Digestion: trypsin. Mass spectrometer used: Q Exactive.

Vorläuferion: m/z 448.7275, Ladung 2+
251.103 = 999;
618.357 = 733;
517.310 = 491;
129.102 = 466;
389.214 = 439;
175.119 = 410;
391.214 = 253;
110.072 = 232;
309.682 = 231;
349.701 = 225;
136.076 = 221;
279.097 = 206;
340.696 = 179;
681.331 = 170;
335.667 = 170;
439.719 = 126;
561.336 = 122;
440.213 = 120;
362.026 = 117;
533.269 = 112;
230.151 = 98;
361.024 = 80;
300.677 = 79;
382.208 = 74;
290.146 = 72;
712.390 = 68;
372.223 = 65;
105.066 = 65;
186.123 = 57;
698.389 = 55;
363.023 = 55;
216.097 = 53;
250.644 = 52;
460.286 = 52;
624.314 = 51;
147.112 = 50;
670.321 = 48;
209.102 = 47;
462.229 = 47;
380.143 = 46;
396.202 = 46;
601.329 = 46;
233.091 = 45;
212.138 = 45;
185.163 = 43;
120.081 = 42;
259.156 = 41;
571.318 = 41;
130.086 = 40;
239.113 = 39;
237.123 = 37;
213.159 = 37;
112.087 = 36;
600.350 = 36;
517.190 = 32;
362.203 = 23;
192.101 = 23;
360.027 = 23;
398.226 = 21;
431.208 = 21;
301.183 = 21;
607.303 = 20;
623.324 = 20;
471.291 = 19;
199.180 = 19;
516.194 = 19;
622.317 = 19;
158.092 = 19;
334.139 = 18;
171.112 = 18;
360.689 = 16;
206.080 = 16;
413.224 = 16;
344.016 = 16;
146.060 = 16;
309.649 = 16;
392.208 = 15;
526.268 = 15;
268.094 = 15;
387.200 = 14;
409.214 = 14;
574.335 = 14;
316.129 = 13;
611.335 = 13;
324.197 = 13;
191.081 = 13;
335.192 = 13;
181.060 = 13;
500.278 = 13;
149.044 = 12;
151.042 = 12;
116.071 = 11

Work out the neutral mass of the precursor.
Mass (neutral) 895.440 Da, computed as (m/z − 1.00728) × 2.

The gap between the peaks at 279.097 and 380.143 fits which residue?
The distance between the peaks is 101.046, which fits the residue mass of threonine (T), 101.048.

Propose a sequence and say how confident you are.
DYTKVDR - very high, 99%

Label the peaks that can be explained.
175.12 [y_1+ +R], 290.15 [y_2+ +D], 389.21 [y_3+ +V], 517.31 [y_4+ +K], 259.16 [y_4++], 618.36 [y_5+ +T], 309.68 [y_5++], 391.21 [y_6++ +Y], 279.10 [b_2+ +DY], 380.14 [b_3+ +T], 607.30 [b_5+ +KV], 158.09 [y_1-NH3+], 500.28 [y_4-NH3+], 250.64 [y_4-NH3++], 600.35 [y_5-H2O+], 601.33 [y_5-NH3+], 300.68 [y_5-H2O++], 382.21 [y_6-H2O++], 251.10 [a_2+], 439.72 [precursor-H2O++], 440.21 [precursor-NH3++], 212.14 [int(TK-H2O)], 230.15 [int(TK)], 112.09 [imm(R-NH3)], 136.08 [imm(Y)]

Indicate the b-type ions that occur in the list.
b2, b3 and b5.

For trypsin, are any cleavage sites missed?
n = 1; after K4.

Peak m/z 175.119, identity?
m/z 175.119 is due to y_1+, that is, the last residue (R), charge 1+.

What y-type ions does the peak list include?
y1, y2, y3, y4, y5 and y6.